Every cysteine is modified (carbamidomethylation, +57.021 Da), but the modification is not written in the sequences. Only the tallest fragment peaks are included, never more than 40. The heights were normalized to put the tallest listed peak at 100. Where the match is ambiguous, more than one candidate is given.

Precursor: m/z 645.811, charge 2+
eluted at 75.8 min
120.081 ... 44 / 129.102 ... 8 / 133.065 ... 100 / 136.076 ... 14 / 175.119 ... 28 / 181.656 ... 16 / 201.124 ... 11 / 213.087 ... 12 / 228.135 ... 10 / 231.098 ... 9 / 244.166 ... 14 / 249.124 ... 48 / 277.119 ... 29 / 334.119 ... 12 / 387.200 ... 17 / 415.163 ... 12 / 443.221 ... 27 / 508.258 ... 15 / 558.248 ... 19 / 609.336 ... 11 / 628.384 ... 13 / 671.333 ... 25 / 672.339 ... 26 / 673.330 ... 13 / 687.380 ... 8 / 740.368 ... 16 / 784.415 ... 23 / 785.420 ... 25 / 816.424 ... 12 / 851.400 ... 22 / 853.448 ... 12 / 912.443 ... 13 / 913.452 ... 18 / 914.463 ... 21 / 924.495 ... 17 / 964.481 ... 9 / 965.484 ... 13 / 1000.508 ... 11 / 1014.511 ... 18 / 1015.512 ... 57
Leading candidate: FETELLDHMR
Est. probability: 0.99
Modifications: none
Formula: C56H87N15O18S
Explained intensity: 36%
Bonds covered: 7 of 9
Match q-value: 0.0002
From protein: ATP synthase subunit alpha (atpA, P9WPU7)
Protein positions: 467-476
Species: Mycobacterium tuberculosis
Ions assigned: 175.119 y1 | 443.221 y3 | 558.248 y4 | 671.333 y5 | 784.415 y6 | 913.452 y7 | 1014.511 y8 | 277.119 b2 | 249.124 a2 | 120.081 immonium F | 914.463 y7 iso1

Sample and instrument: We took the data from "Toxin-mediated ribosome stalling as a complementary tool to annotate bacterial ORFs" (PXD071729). Species: Mycobacterium tuberculosis H37Rv. Digestion was done with trypsin. Instrument = Orbitrap Eclipse.